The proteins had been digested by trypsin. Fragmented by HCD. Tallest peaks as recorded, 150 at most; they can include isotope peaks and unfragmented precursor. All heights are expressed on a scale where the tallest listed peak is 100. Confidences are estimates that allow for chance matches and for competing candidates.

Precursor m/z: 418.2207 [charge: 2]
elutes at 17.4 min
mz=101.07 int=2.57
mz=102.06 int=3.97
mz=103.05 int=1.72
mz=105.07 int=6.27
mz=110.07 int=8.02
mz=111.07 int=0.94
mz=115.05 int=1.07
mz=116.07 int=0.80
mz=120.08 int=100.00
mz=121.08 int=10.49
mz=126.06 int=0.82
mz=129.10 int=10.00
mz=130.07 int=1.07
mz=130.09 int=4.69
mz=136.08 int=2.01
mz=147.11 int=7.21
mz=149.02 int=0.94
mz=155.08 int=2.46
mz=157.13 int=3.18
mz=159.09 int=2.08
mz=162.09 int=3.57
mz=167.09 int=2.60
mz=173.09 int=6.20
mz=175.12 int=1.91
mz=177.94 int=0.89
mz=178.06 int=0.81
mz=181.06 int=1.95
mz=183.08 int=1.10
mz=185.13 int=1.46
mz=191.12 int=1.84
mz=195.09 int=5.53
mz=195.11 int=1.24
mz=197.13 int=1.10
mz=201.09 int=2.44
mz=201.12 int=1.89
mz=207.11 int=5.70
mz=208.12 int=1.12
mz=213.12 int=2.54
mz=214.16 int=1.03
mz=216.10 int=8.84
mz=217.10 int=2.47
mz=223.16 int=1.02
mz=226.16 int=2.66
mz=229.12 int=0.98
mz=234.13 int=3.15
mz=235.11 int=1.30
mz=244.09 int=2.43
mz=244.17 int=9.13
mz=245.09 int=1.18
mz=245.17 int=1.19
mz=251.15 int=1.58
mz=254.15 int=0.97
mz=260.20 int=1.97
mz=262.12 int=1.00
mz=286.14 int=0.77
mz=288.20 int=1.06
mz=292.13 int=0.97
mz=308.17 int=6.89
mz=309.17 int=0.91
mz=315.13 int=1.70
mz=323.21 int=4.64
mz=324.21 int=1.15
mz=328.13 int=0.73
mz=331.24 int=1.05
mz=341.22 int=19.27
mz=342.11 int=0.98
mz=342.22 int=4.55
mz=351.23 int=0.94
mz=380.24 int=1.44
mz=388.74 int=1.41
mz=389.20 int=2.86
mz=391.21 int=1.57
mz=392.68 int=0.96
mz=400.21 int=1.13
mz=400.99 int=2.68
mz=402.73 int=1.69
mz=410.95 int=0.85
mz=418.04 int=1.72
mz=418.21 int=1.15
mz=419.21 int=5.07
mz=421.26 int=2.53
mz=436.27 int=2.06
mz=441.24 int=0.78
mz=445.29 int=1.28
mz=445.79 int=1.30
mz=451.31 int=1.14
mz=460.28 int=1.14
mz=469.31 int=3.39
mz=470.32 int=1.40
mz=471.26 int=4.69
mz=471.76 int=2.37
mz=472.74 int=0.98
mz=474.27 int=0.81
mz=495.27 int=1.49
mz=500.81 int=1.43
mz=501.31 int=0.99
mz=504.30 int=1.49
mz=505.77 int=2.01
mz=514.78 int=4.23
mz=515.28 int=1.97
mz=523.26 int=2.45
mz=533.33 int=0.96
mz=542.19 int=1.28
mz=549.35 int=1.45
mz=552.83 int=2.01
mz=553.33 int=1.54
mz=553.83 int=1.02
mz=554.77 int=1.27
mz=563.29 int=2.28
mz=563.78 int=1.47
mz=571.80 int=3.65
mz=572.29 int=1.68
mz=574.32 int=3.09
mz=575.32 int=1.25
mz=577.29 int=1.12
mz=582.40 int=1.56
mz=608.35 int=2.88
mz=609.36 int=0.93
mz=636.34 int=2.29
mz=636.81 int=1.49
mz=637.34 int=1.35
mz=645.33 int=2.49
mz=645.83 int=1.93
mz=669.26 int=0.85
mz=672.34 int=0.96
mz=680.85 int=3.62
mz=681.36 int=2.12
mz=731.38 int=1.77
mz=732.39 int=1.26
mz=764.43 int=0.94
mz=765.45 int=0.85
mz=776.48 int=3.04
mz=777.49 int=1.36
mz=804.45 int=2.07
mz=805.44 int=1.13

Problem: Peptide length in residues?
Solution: Residue count: 7.

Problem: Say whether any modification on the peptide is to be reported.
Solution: None to report.

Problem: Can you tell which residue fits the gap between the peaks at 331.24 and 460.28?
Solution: The gap equals 129.04 and corresponds to glutamate (E), which has a residue mass of 129.04.

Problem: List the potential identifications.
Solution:
- NFNEAIK: near certain, 98%

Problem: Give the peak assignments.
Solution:
* 102.06 = immonium E
* 120.08 = immonium F
* 121.08 = immonium F iso1
* 129.10 = y1-H2O
* 130.09 = y1-NH3
* 147.11 = y1
* 234.13 = a2
* 245.09 = b2-NH3
* 260.20 = y2
* 262.12 = b2
* 315.13 = internal-NEA
* 331.24 = y3
* 460.28 = y4
* 574.32 = y5
* 575.32 = y5 iso1

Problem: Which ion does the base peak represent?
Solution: The peak at m/z 120.08 comes from immonium F, that is, the immonium ion of phenylalanine.